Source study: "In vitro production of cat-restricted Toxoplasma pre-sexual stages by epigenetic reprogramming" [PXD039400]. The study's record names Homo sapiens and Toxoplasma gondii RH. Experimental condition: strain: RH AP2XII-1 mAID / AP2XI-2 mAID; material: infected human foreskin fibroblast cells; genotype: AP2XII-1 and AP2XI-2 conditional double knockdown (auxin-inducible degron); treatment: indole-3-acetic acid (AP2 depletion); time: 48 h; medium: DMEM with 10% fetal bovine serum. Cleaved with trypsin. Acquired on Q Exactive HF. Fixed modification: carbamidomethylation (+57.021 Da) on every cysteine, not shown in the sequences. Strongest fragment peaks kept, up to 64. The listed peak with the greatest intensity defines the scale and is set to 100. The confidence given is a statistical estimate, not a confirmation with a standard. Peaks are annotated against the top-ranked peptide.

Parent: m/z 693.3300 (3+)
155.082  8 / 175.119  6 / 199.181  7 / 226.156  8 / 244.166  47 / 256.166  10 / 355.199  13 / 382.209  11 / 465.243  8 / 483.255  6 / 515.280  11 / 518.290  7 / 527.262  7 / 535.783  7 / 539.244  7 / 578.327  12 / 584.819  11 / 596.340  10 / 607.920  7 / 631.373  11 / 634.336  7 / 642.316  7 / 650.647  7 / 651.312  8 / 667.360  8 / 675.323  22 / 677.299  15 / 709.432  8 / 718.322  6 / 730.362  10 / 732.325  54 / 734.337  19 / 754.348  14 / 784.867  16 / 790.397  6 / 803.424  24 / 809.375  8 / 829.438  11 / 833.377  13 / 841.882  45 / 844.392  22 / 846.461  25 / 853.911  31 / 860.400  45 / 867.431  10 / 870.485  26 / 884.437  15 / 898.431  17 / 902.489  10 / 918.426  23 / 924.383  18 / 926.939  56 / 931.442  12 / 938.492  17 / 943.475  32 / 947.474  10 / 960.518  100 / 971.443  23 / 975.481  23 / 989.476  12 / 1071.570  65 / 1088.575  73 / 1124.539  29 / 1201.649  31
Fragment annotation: no assignments
Likeliest peptide: no confident match